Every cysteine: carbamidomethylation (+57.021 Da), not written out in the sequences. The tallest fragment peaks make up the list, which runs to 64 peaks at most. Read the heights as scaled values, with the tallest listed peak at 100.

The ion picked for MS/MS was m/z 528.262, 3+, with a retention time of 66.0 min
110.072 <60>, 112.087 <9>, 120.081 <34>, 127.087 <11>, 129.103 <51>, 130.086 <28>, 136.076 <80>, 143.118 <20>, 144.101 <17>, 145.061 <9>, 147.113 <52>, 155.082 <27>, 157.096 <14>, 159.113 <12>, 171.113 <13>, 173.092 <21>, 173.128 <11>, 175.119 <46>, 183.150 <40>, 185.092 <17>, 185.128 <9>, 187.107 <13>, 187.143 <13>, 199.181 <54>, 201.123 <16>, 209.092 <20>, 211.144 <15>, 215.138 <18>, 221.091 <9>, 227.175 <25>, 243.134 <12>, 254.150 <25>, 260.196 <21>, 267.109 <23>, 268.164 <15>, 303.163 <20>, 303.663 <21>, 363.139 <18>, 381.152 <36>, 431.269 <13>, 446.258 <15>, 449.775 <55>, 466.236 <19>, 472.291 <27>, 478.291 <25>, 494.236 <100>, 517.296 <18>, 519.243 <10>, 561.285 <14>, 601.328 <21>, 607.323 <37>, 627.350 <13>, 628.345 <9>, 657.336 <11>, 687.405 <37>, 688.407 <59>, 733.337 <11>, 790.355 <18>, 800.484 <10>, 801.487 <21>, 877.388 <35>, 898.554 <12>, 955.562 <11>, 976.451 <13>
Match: HENLIVSGGDDGELK - confident, 99%
Bond coverage: 11 of 14
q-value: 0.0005
From protein: Glutamate-rich WD repeat-containing protein 1 (grwd-1, Q9N393)
Location: 333-347
Taxon: Caenorhabditis elegans
Order not fixed by the main ion series: H1-E2, G9-D10, G12-E13
Ions assigned:
Imm-H: 110.072
y1-H2O: 129.103
y1-NH3: 130.086
y1: 147.113
y2: 260.196
b2: 267.109
b3-H2O: 363.139
b3: 381.152
y4: 446.258
b4: 494.236
y5: 561.285
b5: 607.323
y7: 733.337
y8: 790.355
y9: 877.388
y10: 976.451

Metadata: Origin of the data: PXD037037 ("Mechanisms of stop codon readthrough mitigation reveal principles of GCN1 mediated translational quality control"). The study covers Caenorhabditis elegans and Homo sapiens. Proteolysis was carried out with trypsin. The spectra come from Q Exactive HF, and fragmentation was by HCD.